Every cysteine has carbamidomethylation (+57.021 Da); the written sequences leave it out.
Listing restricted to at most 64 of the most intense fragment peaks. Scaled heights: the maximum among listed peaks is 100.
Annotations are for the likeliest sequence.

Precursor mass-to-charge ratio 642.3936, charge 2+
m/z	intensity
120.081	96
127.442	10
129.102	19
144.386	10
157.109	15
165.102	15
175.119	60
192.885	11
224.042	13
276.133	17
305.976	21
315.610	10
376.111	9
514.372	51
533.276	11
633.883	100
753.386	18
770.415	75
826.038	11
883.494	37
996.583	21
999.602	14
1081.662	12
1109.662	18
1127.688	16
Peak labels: 157.109 (y1-H2O), 175.119 (y1), 514.372 (y4), 633.883 (precursor-NH3++), 753.386 (b7-NH3), 770.415 (b7), 883.494 (b8), 996.583 (b9), 999.602 (y9), 1109.662 (b10), 1127.688 (y10)
Proposed sequence: RQVIASDLIIR (very strong)
PTMs: none; Formula: C56H102N18O16; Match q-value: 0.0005; Taxon: Homo sapiens

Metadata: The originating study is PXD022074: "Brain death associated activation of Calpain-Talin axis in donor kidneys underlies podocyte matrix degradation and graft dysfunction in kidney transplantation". Species sampled: Homo sapiens. Conditions of this sample: run type: fraction series; material: kidney cortex biopsy, pooled; fraction: gel slice 01. Cleaved with trypsin. Mass spectrometer: Q Exactive HF.